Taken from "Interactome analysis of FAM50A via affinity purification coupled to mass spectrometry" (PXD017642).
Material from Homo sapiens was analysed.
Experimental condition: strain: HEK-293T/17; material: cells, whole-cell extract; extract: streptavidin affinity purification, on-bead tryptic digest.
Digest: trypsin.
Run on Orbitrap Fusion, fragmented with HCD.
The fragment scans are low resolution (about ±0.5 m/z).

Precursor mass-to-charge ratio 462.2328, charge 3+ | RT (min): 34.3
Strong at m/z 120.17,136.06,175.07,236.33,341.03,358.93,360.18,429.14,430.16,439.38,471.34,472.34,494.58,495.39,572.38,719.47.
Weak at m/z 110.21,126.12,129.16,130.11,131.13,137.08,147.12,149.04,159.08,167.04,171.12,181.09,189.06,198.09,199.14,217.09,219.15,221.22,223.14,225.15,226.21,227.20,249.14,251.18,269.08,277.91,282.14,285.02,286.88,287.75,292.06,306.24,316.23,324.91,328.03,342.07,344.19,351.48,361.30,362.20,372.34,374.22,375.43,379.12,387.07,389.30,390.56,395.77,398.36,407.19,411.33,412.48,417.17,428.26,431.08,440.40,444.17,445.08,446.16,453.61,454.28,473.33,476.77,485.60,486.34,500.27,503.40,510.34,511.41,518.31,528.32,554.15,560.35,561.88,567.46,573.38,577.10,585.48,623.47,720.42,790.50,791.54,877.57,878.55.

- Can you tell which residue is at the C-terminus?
  Arginine (R).

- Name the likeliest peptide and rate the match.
  ESYQSAFTPAKR, 99%

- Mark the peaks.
    120.17 immonium F
  136.06 immonium Y
  175.07 y1+
  189.06 a2+
  199.14 b2-H2O+
  217.09 b2+
  236.33 y4++
  286.88 y5++
  360.18 y6++
  362.20 b3-H2O+
  374.22 y3+
  395.77 y7++
  439.38 y8++
  471.34 y4+
  472.34 y4+ iso1
  503.40 y9++
  572.38 y5+
  573.38 y5+ iso1
  719.47 y6+
  790.50 y7+
  877.57 y8+
  878.55 y8+ iso1

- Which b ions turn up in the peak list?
  b2.

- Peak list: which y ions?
  y1, y3, y4, y5, y6, y7, y8 and y9.